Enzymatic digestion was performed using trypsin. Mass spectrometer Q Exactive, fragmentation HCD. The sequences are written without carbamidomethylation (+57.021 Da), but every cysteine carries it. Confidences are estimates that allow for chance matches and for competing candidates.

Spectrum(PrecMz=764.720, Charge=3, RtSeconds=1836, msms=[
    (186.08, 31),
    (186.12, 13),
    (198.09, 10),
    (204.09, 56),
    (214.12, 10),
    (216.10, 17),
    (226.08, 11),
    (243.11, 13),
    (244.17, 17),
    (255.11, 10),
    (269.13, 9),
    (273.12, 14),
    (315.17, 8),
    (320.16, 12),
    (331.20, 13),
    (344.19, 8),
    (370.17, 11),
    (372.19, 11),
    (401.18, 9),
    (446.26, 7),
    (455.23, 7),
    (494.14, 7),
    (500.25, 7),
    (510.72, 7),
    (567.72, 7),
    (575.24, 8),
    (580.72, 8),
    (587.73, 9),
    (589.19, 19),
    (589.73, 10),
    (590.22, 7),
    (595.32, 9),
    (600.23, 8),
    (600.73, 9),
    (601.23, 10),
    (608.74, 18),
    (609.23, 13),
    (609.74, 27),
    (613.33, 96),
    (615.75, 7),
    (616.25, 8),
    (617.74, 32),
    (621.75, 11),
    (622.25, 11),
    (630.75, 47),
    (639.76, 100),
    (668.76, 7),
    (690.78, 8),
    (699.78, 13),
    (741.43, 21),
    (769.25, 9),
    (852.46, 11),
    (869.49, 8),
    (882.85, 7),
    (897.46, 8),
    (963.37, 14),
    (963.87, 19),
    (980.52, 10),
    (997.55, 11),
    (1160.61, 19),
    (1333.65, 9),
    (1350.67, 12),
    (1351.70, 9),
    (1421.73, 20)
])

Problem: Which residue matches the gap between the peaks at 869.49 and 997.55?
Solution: The gap equals 128.06 and corresponds to glutamine (Q), which has a residue mass of 128.06.

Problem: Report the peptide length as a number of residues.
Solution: Its length is 21 residues.

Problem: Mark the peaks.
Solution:
613.33  y6
741.43  y7
1421.73  y12
1160.61  y10
244.17  y2
273.12  internal-GTN
331.20  y3
1350.67  y11
997.55  y9
370.17  internal-PGQS
372.19  internal-NVGT
852.46  y8-NH3
255.11  internal-GTN-H2O
980.52  y9-NH3
595.32  y6-H2O
1333.65  y11-NH3
401.18  b4
269.13  b3-H2O
869.49  y8
315.17  internal-TNV
500.25  b5

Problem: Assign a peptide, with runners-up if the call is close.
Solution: ASQNVGTNVAW(+3.99)YQQKPGQSPK
ID confidence: fairly confident, 90%

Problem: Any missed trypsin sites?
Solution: No site was missed.

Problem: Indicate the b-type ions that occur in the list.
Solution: b4 and b5.

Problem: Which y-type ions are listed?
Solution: y2, y3, y6, y7, y8, y9, y10, y11 and y12.